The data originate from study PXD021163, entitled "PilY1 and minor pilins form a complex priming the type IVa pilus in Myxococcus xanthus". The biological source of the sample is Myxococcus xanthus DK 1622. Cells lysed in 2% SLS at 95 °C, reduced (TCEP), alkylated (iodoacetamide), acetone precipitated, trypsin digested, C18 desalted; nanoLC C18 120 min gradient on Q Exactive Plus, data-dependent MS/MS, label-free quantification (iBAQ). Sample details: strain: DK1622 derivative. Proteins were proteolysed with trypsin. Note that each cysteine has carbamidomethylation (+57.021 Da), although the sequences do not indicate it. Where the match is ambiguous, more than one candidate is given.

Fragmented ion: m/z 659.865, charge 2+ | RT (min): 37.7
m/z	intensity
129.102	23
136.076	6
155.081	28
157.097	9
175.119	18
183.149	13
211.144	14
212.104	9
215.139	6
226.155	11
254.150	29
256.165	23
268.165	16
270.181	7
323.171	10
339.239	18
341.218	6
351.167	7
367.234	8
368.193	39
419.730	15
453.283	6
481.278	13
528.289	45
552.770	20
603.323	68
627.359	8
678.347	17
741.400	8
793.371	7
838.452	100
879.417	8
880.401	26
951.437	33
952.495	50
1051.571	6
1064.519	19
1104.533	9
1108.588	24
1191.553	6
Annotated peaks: y1 +R 175.119; y5 528.289; y6 +V 627.359; y7 +N 741.400; y8 +P 838.452; y8(2+) 419.730; y9 +N 952.495; y10 +V 1051.571; y11 +G 1108.588; y12(2+) +P 603.323; b2 +IP 211.144; b3 +G 268.165; b4 +V 367.234; b5 +N 481.278; a2 183.149; a4 339.239; a5 453.283; int(GV-28) 129.102; int(PG) 155.081; int(GV) 157.097; int(NP) 212.104; int(PGV) 254.150; int(PGVN) 368.193
First choice: IPGVNPNVPNAAR (high)
Modified residues: none | Calculated monoisotopic mass: 1317.7153 Da | Share of listed intensity explained: 72% | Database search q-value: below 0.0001 | Protein: Methyltransferase (MXAN_2293, Q1DA09) | Position in protein: 9-21